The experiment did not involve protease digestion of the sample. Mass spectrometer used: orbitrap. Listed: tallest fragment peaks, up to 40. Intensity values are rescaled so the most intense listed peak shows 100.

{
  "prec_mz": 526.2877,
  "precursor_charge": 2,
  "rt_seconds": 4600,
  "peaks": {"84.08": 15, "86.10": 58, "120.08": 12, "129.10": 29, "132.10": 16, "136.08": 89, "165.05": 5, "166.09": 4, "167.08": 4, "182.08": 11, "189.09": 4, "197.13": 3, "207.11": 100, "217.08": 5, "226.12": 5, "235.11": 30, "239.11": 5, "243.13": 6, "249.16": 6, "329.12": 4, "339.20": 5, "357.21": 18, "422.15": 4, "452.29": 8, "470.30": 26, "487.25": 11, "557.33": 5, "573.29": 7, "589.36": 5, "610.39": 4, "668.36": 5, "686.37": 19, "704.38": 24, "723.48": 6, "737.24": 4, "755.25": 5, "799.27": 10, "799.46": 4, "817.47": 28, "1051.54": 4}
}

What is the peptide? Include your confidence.
1. AYLDKISEL (confidence 99%)

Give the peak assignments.
  84.08 immonium K-NH3
  86.10 immonium L/I
  132.10 y1
  136.08 immonium Y
  189.09 int SE-CO
  207.11 a2
  217.08 int SE
  235.11 b2
  243.13 y2-H2O
  357.21 int LDK
  470.30 int LDKI
  589.36 y5
  686.37 y6-H2O
  799.46 y7-H2O
  817.47 y7

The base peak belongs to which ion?
That peak, m/z 207.11, is a2: the first 2 residues (AY), charge 1+, minus CO.

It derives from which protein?
ORC ubiquitin ligase 1 (OBI1, Q5W0B1), residues 533 to 541.

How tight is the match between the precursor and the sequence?
The calculated m/z is 526.2871, so the error is +1.1 ppm.